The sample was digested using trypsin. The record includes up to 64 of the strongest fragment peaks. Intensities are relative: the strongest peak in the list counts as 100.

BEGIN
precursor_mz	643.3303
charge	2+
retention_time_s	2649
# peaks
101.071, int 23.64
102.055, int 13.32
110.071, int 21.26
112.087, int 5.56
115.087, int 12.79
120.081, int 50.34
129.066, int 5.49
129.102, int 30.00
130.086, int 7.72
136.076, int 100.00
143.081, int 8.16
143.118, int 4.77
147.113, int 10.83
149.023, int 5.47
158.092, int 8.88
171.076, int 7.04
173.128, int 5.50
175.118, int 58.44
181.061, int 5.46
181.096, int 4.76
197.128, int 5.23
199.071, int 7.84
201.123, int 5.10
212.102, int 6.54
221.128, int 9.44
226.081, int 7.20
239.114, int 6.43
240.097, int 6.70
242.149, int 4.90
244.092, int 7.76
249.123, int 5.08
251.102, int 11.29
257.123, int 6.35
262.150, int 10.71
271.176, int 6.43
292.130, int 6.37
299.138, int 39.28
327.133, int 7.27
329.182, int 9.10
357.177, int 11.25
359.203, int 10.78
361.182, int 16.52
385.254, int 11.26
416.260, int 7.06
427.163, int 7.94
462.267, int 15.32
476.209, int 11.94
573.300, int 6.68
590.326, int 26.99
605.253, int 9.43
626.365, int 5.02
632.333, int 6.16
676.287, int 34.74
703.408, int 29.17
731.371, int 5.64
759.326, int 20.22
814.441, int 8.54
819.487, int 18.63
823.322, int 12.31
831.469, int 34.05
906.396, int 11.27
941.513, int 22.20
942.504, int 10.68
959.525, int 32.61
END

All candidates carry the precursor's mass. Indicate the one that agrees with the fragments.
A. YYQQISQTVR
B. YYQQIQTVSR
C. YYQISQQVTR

(B)
b and y ions with a match: 6 for A, 8 for B and 4 for C.

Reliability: 99%
Peak assignments: 101.07 Q immonium, 112.09 R-NH3 immonium, 136.08 Y immonium, 158.09 y1-NH3, 173.13 TV-CO internal, 175.12 y1, 201.12 TV internal, 242.15 QI internal, 257.12 QQ internal, 262.15 y2, 292.13 YQ internal, 299.14 a2, 327.13 b2, 329.18 QTV internal, 462.27 y4, 573.30 y5-NH3, 590.33 y5, 703.41 y6, 814.44 y7-NH3, 831.47 y7, 941.51 y8-H2O, 942.50 y8-NH3, 959.53 y8